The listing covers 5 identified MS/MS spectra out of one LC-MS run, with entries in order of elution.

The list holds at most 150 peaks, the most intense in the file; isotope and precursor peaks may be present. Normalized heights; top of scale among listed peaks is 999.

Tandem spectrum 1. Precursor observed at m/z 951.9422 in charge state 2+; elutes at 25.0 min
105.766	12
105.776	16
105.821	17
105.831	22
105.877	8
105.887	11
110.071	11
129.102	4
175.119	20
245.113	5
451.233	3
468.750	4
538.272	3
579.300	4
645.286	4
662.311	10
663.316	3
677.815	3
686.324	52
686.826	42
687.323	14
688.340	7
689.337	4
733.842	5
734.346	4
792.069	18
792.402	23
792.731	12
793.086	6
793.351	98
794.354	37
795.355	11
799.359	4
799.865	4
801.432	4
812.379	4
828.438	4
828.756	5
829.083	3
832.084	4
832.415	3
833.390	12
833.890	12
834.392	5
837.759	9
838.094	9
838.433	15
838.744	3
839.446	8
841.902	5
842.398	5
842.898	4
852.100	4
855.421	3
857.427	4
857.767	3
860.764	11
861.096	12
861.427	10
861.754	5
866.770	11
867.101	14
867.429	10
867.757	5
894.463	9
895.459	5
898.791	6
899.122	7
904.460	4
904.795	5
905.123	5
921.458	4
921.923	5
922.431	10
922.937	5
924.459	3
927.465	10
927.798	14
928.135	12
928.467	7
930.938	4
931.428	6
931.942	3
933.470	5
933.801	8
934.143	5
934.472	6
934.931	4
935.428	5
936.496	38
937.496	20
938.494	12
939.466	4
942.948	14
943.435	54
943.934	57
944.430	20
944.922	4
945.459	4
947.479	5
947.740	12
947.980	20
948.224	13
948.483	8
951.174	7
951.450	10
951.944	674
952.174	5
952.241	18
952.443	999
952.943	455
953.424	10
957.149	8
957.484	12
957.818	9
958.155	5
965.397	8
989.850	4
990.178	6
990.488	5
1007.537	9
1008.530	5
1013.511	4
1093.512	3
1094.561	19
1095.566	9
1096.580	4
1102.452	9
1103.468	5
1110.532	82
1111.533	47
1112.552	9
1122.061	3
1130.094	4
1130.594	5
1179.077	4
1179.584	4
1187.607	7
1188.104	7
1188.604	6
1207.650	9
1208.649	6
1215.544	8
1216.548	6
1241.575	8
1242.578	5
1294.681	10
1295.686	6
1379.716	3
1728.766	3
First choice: GYPVDRLHGDMPQMMR
Confidence: secure, 99%
Alternative assignments: nothing close
Assignments:
110.071,imm(H)
175.119,y1
645.286,y5-NH3
662.311,y5
663.316,y5 isotope
677.815,y11-NH3++
686.324,y11++
686.826,y11++ isotope
687.323,y11++ 2nd isotope
688.340,b6
689.337,b6 isotope
733.842,b13++
734.346,b13++ isotope
793.351,y6
794.354,y6 isotope
795.355,y6 2nd isotope
799.359,b14++
799.865,b14++ isotope
801.432,b7
833.390,y14-NH3++
833.890,y14-NH3++ isotope
834.392,y14-NH3++ 2nd isotope
841.902,y14++
842.398,y14++ isotope
842.898,y14++ 2nd isotope
921.458,b8-NH3
943.435,parent-NH3++
943.934,parent-NH3++ isotope
944.430,parent-NH3++ 2nd isotope
951.944,parent++
952.443,parent++ isotope
952.943,parent++ 2nd isotope
965.397,y8
1093.512,b10-NH3
1102.452,y9
1110.532,b10
1111.533,b10 isotope
1215.544,y10
1216.548,y10 isotope
1241.575,b11
1242.578,b11 isotope
1728.766,b15

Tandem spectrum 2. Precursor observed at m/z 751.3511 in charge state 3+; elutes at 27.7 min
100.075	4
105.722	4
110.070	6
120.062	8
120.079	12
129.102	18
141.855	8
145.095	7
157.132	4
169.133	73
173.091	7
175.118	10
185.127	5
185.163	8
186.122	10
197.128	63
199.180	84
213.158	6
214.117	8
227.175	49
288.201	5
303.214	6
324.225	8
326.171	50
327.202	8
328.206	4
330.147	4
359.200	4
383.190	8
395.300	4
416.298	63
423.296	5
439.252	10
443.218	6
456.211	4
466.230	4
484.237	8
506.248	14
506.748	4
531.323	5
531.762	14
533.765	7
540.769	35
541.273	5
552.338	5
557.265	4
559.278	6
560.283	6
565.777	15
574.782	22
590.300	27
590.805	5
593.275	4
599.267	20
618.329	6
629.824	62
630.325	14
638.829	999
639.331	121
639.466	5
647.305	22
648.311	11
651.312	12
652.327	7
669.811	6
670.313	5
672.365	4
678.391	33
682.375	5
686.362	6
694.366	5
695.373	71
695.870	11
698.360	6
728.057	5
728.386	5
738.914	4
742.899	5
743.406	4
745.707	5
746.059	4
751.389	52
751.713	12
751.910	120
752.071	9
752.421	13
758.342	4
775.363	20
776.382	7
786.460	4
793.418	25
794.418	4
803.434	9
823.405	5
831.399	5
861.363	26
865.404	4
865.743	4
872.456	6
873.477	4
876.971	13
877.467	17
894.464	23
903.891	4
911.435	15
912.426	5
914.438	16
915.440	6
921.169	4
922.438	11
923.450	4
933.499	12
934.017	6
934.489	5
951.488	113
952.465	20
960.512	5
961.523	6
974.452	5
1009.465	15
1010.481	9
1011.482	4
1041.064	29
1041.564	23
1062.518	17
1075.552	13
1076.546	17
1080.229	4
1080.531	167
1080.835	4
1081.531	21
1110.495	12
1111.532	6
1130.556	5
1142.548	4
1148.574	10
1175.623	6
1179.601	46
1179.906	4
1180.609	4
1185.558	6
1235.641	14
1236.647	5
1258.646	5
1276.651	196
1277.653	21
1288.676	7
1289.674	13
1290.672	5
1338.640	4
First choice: GKLFHDSEPMTSFQGFHMR
Confidence: probable, 90%
Alternative assignments: nothing close
Assignments:
110.070,imm(H)
120.079,imm(F)
175.118,y1
186.122,b2
443.218,y3
506.248,b9++
506.748,b9++ isotope
647.305,y5
648.311,y5 isotope
669.811,y11++
670.313,y11++ isotope
698.360,b6
758.342,y6-NH3
775.363,y6
903.891,y15++
914.438,b8
915.440,b8 isotope
922.438,y7
923.450,y7 isotope
1009.465,y8
1110.495,y9
1142.548,b10
Probable co-eluting peptide: ILPVEGTDFDLRK/2 at m/z 751.92, with b2 227.175, y2 303.214, b3 324.225, y3 416.298, b4 423.296, y4 531.323, b5 552.338, y5 678.391, y6 793.418, y7 894.464, y8 951.488, y9 1080.531, y10 1179.601, y11 1276.651

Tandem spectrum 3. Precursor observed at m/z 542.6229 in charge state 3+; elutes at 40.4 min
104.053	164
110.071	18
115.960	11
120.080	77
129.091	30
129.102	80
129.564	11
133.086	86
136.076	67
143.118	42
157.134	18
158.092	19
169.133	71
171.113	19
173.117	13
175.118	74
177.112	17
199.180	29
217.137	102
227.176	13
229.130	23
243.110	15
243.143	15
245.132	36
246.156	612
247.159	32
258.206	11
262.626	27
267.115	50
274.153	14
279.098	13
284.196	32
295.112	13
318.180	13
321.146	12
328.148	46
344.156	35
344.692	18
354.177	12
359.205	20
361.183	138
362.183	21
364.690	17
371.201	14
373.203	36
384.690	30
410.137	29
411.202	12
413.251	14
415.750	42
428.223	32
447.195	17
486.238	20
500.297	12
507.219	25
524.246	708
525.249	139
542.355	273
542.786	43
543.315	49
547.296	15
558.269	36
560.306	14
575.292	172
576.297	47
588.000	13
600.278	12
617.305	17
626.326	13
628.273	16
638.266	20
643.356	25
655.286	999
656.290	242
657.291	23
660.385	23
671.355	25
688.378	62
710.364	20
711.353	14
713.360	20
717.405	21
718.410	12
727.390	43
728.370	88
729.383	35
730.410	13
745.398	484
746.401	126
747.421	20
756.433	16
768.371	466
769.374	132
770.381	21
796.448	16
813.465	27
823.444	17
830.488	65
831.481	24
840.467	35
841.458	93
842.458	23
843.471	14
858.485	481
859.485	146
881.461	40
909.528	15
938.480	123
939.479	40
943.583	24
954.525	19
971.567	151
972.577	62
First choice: KNQGFLGLLMYDAR
Confidence: secure, 99%
Alternative assignments: nothing close
Assignments:
104.053,imm(M)
120.080,imm(F)
136.076,imm(Y)
143.118,internal-LG-CO
158.092,y1-NH3
171.113,internal-LG
175.118,y1
199.180,internal-LL-CO
217.137,internal-LM-CO
227.176,internal-LL
229.130,y2-NH3
243.110,internal-NQ
243.143,b2
245.132,internal-LM
246.156,y2
247.159,y2 isotope
262.626,y4++
267.115,internal-MY-CO
279.098,internal-YD
284.196,internal-LGL
295.112,internal-MY
318.180,internal-GFL
328.148,y5++
344.156,y3-NH3
344.692,b6++
354.177,b3-NH3
361.183,y3
362.183,y3 isotope
364.690,b7-NH3++
371.201,b3
373.203,b7++
384.690,y6++
410.137,internal-MYD
411.202,b4-NH3
428.223,b4
447.195,internal-NQGF
507.219,y4-NH3
524.246,y4
525.249,y4 isotope
547.296,a5
558.269,b5-NH3
575.292,b5
576.297,b5 isotope
638.266,y5-NH3
655.286,y5
656.290,y5 isotope
657.291,y5 2nd isotope
660.385,a6
671.355,b6-NH3
688.378,b6
717.405,a7
718.410,a7 isotope
727.390,b7-H2O
728.370,b7-NH3
745.398,b7
746.401,b7 isotope
768.371,y6
769.374,y6 isotope
770.381,y6 2nd isotope
830.488,a8
840.467,b8-H2O
841.458,b8-NH3
842.458,b8-NH3 isotope
858.485,b8
859.485,b8 isotope
881.461,y7
938.480,y8
939.479,y8 isotope
971.567,b9
972.577,b9 isotope

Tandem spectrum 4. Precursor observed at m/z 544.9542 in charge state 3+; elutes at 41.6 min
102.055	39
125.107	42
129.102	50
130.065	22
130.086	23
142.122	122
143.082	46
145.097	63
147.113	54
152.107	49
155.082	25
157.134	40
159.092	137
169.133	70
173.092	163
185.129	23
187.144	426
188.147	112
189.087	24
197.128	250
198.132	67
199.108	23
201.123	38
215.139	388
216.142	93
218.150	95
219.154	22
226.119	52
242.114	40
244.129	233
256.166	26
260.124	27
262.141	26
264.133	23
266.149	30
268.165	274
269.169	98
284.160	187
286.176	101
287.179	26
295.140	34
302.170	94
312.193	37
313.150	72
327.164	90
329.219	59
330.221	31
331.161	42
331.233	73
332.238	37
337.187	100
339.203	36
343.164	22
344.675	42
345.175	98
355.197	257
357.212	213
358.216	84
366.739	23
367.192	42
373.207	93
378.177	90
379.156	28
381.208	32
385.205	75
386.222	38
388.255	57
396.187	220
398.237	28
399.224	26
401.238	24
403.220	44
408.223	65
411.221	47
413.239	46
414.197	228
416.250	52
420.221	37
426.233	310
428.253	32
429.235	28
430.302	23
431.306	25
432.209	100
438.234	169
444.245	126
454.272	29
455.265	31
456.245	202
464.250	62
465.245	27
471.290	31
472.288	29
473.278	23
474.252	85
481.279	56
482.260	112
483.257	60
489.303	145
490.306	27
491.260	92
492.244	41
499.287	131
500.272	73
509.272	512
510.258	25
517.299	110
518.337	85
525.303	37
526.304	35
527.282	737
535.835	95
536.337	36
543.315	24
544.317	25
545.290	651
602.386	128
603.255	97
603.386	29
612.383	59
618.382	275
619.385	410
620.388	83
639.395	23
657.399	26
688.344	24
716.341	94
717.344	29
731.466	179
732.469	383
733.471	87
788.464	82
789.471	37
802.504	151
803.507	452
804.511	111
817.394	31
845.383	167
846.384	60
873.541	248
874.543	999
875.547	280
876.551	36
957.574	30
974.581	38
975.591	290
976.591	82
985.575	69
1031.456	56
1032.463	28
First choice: ADREMLEWLTGIAK
Confidence: probable, 90%
Alternative assignments: nothing close
Assignments:
102.055,imm(E)
129.102,y1-H2O
130.086,y1-NH3
147.113,y1
159.092,imm(W)
201.123,y2-NH3
218.150,y2
219.154,y2 isotope
331.233,y3
332.238,y3 isotope
386.222,y7-NH3++
388.255,y4
471.290,y5-H2O
489.303,y5
490.306,y5 isotope
602.386,y6
603.255,b5
603.386,y6 isotope
688.344,a6
716.341,b6
717.344,b6 isotope
788.464,y7
789.471,y7 isotope
845.383,b7
846.384,b7 isotope
1031.456,b8
1032.463,b8 isotope

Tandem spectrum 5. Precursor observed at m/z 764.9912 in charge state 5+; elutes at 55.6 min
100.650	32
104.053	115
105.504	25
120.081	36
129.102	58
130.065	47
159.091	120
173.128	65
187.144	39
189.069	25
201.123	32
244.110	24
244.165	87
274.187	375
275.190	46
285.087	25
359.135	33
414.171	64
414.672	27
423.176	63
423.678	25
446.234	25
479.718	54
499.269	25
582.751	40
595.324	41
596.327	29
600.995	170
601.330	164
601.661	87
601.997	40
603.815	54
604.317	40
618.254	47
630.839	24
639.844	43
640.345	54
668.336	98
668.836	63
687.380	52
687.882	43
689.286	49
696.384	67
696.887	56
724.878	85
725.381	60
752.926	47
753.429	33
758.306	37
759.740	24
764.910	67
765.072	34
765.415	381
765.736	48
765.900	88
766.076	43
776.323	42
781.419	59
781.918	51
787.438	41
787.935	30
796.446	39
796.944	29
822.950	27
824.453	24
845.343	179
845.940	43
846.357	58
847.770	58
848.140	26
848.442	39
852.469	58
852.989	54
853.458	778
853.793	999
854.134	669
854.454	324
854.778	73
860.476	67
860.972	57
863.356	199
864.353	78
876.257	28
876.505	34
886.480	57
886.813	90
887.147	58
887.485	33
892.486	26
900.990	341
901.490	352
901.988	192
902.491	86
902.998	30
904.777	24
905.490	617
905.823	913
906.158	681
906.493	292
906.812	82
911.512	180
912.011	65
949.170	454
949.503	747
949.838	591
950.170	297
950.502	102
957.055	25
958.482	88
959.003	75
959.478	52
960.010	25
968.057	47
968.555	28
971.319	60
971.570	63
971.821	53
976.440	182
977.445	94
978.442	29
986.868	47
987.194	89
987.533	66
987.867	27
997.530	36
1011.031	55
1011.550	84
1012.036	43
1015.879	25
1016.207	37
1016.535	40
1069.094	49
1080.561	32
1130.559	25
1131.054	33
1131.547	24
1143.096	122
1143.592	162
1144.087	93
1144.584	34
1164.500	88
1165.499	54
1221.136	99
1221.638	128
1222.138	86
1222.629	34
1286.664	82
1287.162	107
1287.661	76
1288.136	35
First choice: KQCEEASSIMGVPSLREATLELLESFREQLGDVR
Confidence: probable, 90%
Alternative assignments: nothing close
Assignments:
104.053,imm(M)
120.081,b2-H2O++
173.128,internal-SI-CO
189.069,internal-MG
201.123,internal-SI
274.187,y2
275.190,y2 isotope
423.176,b8-H2O++
423.678,b8-H2O++ isotope
446.234,y4
479.718,b9-H2O++
582.751,b11++
603.815,y10++
604.317,y10++ isotope
618.254,b5
668.336,y11++
668.836,y11++ isotope
687.380,y6
689.286,b6
724.878,y12++
725.381,y12++ isotope
758.306,b7-H2O
776.323,b7
781.419,y13++
781.918,y13++ isotope
845.343,b8-H2O
845.940,y14++
853.458,y22+++
853.793,y22+++ isotope
854.134,y22+++ 2nd isotope
863.356,b8
864.353,b8 isotope
886.480,y23+++
886.813,y23+++ isotope
887.147,y23+++ 2nd isotope
887.485,y23+++ 3rd isotope
905.490,y24+++
905.823,y24+++ isotope
906.158,y24+++ 2nd isotope
906.493,y24+++ 3rd isotope
949.170,y25+++
949.503,y25+++ isotope
949.838,y25+++ 2nd isotope
950.170,y25+++ 3rd isotope
976.440,b9
977.445,b9 isotope
978.442,b9 2nd isotope
986.868,y26+++
987.194,y26+++ isotope
987.533,y26+++ 2nd isotope
987.867,y26+++ 3rd isotope
1015.879,y27+++
1016.207,y27+++ isotope
1016.535,y27+++ 2nd isotope
1130.559,b21++
1131.054,b21++ isotope
1131.547,b21++ 2nd isotope
1164.500,b11
1165.499,b11 isotope

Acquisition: Taxonomy: Akkermansia muciniphila ATCC BAA-835. Sample conditions: strain: MucT (ATCC BAA-835); material: cells; medium: basal medium; treatment: vehicle control; time: 21 h. The digestion used trypsin. The peptide ions were fragmented by HCD; the mass spectrometer was Orbitrap Exploris 480.